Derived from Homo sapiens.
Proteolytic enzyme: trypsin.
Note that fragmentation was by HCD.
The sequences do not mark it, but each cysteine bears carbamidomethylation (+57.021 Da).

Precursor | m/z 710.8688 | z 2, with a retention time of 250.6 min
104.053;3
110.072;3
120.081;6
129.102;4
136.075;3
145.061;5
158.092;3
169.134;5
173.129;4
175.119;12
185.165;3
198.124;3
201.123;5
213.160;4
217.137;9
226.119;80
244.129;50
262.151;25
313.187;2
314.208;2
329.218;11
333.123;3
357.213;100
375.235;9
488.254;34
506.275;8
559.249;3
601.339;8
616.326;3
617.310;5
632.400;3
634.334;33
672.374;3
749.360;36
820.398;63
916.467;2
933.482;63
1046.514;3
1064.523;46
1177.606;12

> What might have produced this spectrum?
{"(carb)-TVLMLADQMISR": "99%"}

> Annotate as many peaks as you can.
- 104.05: M immonium
- 145.06: b1
- 158.09: y1-17
- 173.13: int IS-28
- 175.12: y1
- 185.17: int VL-28
- 201.12: int IS
- 213.16: int VL
- 226.12: b2-18
- 244.13: b2
- 262.15: y2
- 329.22: a3
- 357.21: b3
- 375.24: y3
- 488.25: b4
- 506.28: y4
- 601.34: b5
- 616.33: y5-18
- 617.31: y5-17
- 634.33: y5
- 672.37: b6
- 749.36: y6
- 820.40: y7
- 933.48: y8
- 1064.52: y9
- 1177.61: y10

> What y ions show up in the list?
y1, y2, y3, y4, y5, y6, y7, y8, y9 and y10.

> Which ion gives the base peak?
m/z 357.213 is identified as b3, representing the first 3 residues (TVL), charge 1+.